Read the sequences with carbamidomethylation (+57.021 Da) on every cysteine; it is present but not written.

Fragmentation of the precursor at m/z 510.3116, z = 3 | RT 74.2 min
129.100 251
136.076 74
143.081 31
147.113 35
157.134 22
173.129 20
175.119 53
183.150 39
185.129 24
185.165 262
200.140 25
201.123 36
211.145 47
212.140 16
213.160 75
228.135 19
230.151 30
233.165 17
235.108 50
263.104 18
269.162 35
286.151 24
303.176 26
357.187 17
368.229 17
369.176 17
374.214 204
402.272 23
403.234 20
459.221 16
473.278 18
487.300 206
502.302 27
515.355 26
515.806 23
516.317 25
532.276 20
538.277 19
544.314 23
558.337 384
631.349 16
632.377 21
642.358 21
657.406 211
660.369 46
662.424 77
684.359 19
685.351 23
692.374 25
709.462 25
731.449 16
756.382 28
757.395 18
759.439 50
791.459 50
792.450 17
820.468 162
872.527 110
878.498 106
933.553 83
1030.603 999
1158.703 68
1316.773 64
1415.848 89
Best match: IVGSK(me)PLYVALAQR [70%]; else another sequence or form [30%]
Annotated peaks: 136.076 imm Y, 157.134 int. AL-CO, 175.119 y1, 183.150 int. PL-CO, 185.129 int. AL, 185.165 a2, 211.145 int. PL, 212.140 int. SK(me)-H2O, 213.160 b2, 230.151 int. SK(me), 286.151 y2-NH3, 303.176 y2, 357.187 y3-NH3, 374.214 y3, 473.278 int. PLYV, 487.300 y4, 515.806 y9^2, 516.317 int. K(me)PLY, 544.314 int. PLYVA, 558.337 y5, 657.406 y6, 709.462 b7, 820.468 y7, 872.527 b8, 933.553 y8, 1030.603 y9, 1316.773 y12, 1415.848 y13

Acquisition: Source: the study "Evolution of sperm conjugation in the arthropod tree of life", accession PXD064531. The sample: organism: Lepyronia quadrangularis; material: spermatostyles (pooled from several males); extract: SDS-PAGE gel slice, in-gel tryptic digest; fraction: gel slice 3. Enzyme: trypsin. Spectra from Orbitrap Fusion Lumos.